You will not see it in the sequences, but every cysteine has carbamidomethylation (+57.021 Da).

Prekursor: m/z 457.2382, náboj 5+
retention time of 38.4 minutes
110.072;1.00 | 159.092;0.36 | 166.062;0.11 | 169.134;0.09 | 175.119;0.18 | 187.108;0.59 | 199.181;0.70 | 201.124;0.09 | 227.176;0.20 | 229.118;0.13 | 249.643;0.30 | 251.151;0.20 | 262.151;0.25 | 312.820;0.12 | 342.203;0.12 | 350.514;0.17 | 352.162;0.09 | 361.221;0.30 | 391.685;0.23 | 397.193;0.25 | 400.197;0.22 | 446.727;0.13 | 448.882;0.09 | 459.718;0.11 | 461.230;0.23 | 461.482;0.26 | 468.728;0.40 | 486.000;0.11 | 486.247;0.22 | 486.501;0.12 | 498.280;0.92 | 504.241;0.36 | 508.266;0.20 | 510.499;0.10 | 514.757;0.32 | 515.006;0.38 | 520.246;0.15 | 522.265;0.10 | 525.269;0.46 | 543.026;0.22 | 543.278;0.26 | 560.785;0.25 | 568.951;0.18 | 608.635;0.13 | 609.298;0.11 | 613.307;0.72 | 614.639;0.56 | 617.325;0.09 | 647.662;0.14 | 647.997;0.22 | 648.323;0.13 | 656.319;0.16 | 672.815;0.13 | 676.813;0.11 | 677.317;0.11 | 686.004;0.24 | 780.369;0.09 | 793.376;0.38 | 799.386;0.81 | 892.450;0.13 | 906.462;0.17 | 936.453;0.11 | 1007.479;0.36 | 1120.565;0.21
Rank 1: LLDVHRPVGMDIHWDHVSR
Conf.: firm
Modifications: none | Backbone bonds with an ion: 13 of 18 | From protein: Carbohydrate sulfotransferase 8 (CHST8, Q9H2A9) | Position in protein: 315-333 | Organism: Homo sapiens | Measured neutral mass: 2281.155 Da | Order not fixed by the main ion series: R6-V8, G9-D11
Peak labels:
110.072  H immonium
159.092  W immonium
175.119  y1
187.108  int. VS
199.181  a2
201.124  int. LD-CO
227.176  b2
229.118  int. LD
249.643  y4++
251.151  int. IH
262.151  y2
312.820  y7+++
342.203  b3
350.514  y8+++
352.162  int. DVH
361.221  y3
391.685  y6-NH3++
400.197  y6++
459.718  y7-H2O++
468.728  y7++
498.280  y4
508.266  int. DVHR
525.269  y8++
568.951  y14+++
613.307  y5
614.639  y15+++
617.325  b11++
647.662  y16+++
647.997  y16+++ M+1
676.813  y11++
677.317  y11++ M+1
686.004  y17+++
799.386  y6
936.453  y7

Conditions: Source organism: Homo sapiens. Fragmentation technique: HCD.